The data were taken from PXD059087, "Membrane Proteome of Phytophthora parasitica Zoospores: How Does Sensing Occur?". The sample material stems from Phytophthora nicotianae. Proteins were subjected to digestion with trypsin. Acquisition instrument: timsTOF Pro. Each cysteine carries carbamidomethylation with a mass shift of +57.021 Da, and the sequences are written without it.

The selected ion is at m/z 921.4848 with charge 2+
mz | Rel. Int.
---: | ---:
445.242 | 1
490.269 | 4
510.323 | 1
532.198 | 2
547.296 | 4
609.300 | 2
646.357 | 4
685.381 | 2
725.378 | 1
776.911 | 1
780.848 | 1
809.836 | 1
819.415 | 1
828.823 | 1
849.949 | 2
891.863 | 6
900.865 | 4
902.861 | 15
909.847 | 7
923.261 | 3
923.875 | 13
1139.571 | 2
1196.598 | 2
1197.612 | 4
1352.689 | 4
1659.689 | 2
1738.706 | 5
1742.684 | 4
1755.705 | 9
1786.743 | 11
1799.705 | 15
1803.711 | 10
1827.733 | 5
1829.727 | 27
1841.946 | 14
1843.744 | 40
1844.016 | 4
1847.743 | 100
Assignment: SGFVVGVGSGSTVVYAAER
How sure: 90%
PTMs: none | Theoretical neutral mass: 1840.9319 Da | Precursor error: +12.5 ppm
Ion assignments: {"490.269": "b5", "547.296": "b6", "609.300": "y5", "646.357": "b7", "685.381": "b8-H2O", "1139.571": "y11", "1196.598": "y12", "1352.689": "y14", "1841.946": "precursor"}